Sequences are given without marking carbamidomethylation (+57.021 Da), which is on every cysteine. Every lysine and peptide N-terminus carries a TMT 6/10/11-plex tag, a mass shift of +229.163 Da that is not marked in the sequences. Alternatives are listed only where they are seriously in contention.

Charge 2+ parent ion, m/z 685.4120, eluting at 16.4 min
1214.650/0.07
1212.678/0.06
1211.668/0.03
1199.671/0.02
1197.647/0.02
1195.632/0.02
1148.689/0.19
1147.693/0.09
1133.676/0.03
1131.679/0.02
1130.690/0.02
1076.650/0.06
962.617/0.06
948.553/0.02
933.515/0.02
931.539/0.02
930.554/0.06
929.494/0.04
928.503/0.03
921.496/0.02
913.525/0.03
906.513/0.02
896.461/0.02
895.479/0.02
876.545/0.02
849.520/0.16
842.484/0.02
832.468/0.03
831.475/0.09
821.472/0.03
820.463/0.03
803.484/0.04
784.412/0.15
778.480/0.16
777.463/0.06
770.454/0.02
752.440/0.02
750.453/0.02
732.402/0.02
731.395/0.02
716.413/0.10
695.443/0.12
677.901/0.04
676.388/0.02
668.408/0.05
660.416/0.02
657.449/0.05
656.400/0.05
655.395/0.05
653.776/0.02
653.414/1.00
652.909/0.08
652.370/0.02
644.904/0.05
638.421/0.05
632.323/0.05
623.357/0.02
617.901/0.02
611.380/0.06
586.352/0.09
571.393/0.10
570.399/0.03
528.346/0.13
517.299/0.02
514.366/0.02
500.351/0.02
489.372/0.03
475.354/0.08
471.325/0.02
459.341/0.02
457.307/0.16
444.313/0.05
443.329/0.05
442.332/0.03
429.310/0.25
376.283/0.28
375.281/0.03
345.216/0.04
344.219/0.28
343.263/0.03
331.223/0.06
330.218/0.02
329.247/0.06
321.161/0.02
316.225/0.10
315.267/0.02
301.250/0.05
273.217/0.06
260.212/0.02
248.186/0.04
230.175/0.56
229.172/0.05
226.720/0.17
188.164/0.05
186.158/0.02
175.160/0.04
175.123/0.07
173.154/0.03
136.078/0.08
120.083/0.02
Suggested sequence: NIAM(ox)GYVK
Confidence in the match: 99%
Lower-ranked matches: none
Modified residues: oxidation on M4; Monoisotopic mass: 1368.7841 Da; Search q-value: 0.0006; Observed mass: 1368.809 Da; Residues whose order the peaks leave open: none
Fragment matches: 136.078 [imm Y]; 230.175 [intact tag]; 316.225 [a1]; 344.219 [b1]; 376.283 [y1]; 429.310 [a2]; 457.307 [b2]; 475.354 [y2]; 500.351 [a3]; 528.346 [b3]; 611.380 [b4-CH4SO]; 638.421 [y3]; 653.414 [p-CH4SO²⁺]; 668.408 [b5-CH4SO]; 695.443 [y4]; 732.402 [b5]; 778.480 [y5-CH4SO]; 831.475 [b6-CH4SO]; 832.468 [b6-CH4SO isotope]; 842.484 [y5]; 849.520 [y6-CH4SO]; 895.479 [b6]; 913.525 [y6]; 930.554 [b7-CH4SO]; 962.617 [y7-CH4SO]

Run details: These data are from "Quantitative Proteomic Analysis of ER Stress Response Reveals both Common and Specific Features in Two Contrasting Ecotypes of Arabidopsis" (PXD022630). This one is from Arabidopsis thaliana. Sample conditions: material: whole seedlings. Peptides were generated by digestion with trypsin. How were the spectra acquired? On Q Exactive, using HCD.